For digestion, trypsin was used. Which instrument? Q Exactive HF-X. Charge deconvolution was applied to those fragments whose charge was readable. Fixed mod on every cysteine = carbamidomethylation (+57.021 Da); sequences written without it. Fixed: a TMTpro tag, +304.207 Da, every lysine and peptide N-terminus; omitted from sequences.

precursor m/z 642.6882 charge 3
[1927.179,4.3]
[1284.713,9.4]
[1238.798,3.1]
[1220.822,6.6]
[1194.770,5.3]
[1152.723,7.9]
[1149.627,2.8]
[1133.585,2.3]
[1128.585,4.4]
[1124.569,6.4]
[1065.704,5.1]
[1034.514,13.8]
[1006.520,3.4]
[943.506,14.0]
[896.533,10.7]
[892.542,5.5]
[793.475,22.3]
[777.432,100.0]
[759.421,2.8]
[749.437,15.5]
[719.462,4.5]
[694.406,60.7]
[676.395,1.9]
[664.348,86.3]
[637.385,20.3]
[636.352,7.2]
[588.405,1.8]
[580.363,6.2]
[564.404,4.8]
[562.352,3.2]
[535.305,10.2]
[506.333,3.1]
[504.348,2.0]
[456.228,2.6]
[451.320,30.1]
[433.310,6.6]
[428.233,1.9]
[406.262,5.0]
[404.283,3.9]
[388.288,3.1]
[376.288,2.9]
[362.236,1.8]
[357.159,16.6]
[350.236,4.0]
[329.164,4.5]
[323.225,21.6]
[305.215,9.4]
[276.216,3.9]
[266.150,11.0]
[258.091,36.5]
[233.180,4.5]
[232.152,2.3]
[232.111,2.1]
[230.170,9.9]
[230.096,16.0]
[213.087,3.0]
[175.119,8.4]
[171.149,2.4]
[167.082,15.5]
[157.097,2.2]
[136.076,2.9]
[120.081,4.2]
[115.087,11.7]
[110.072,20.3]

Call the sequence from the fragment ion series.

The precursor ion at m/z 642.6882 carries charge 3+, so its neutral mass is 1925.043 Da.

y ladder as read from the C-terminus, with water plus a proton (19.018) as the base:
y1 451.320: +432.302 = K(+304.21)
y2 580.363: +129.043 = E
y3 637.385: +57.022 = G
y4 694.406: +57.021 = G
y5 793.475: +99.069 = V
y6 892.542: +99.067 = V
y8 1149.627: +257.085 = a gap that may be C(+57.02) + P, or E + Q (this step gives no order)
The last y ion falls 776.42 short of MH+, which corresponds to unidentified residues

b series read N-terminus first; origin at a proton (1.007):
b1 406.262: +405.255 = T with the terminal +304.21
b2 535.305: +129.043 = E
b3 664.348: +129.043 = E
b4 777.432: +113.084 = L/I
b6 1034.514: +257.082 = a gap that may be C(+57.02) + P, or E + Q (this step gives no order)
b7 1133.585: +99.071 = V

That gives TEEL(257.082 Da)VVGGEK; these steps do not settle the rest. Mass does not tell L from I, so L stands for either.

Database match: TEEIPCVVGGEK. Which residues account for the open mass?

257.082 = PC[Carbamidomethyl] (calculated 257.083)
The peptide's calculated mass is 1925.043 Da.

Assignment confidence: almost certain
Peak assignments: 157.097 internal-VG; 230.096 internal-PC-28; 258.091 internal-PC; 305.215 cleaved tag; 357.159 internal-PCV; 406.262 b1; 433.310 y1-18; 451.320 y1; 456.228 internal-PCVV; 535.305 b2; 562.352 y2-18; 580.363 y2; 636.352 a3; 637.385 y3; 664.348 b3; 676.395 y4-18; 694.406 y4; 749.437 a4; 759.421 b4-18; 777.432 b4; 793.475 y5; 892.542 y6; 1006.520 a6; 1034.514 b6; 1133.585 b7; 1149.627 y8